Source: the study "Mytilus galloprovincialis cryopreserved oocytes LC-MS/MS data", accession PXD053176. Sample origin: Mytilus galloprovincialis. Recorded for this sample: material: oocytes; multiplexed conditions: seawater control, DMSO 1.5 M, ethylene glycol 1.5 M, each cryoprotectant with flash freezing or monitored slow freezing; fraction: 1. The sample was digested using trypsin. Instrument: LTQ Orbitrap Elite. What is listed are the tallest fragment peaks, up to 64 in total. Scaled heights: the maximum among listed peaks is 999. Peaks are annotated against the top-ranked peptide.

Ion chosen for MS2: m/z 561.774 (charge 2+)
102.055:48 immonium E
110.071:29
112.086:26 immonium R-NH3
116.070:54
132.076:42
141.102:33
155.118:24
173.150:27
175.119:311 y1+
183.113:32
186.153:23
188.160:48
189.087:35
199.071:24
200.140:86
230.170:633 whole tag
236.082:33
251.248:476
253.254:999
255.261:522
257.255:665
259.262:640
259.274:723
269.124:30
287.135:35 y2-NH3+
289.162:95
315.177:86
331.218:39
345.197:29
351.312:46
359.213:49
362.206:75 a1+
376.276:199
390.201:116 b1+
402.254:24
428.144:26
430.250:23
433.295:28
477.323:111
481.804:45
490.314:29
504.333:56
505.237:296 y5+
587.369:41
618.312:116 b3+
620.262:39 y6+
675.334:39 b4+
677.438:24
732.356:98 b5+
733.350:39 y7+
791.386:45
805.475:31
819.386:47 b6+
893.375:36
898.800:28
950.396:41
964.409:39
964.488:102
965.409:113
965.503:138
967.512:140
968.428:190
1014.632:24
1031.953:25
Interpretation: [+229.1629]-C[+57.0215]LDGGSER
Match confidence: good, 90%
Runners-up: none in contention
Theoretical neutral mass: 1121.5338 Da
Intensity explained: 23%
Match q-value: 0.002
Organism: Mytilus galloprovincialis
Observed mass: 1121.533 Da
Order not fixed by the main ion series: none